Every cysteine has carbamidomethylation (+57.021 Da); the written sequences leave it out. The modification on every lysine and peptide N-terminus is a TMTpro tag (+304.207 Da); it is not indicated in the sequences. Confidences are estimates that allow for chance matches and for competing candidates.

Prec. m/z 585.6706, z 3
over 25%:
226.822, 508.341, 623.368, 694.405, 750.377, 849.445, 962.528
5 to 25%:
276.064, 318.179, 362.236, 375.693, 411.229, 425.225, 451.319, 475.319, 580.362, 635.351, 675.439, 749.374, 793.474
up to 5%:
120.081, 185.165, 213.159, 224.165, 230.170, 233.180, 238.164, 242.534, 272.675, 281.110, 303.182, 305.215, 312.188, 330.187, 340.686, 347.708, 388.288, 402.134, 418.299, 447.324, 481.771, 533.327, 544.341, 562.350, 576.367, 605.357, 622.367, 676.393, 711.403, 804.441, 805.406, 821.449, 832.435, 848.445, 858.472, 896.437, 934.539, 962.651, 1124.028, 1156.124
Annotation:
- y_1, 451.319
- y_2, 508.341
- y_3, 623.368
- y_3++, 312.188
- y_4, 694.405
- y_4++, 347.708
- y_5, 793.474
- b_1, 362.236
- b_2, 475.319
- b_3, 635.351
- b_4, 750.377
- b_5, 849.445
- b_6, 962.528
- y_3-H2O, 605.357
- y_4-H2O, 676.393
- a_2, 447.324
- a_5, 821.449
- a_6, 934.539
- VL-CO internal, 185.165
- VL internal, 213.159
- CD internal, 276.064
- whole tag, 305.215
First choice: GICDVLVAN[Deamidated]GK
Certainty: 0.99
Elemental formula: C64[13C]14H133N15[15N]4O23S | Calculated monoisotopic mass: 1753.9894 Da | Bonds covered: 10 of 10 | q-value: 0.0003 | Precursor neutral mass: 1753.990 Da | Order not fixed by the main ion series: none

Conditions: Peptides were produced with trypsin as the protease. Analysis was carried out on Orbitrap Fusion Lumos.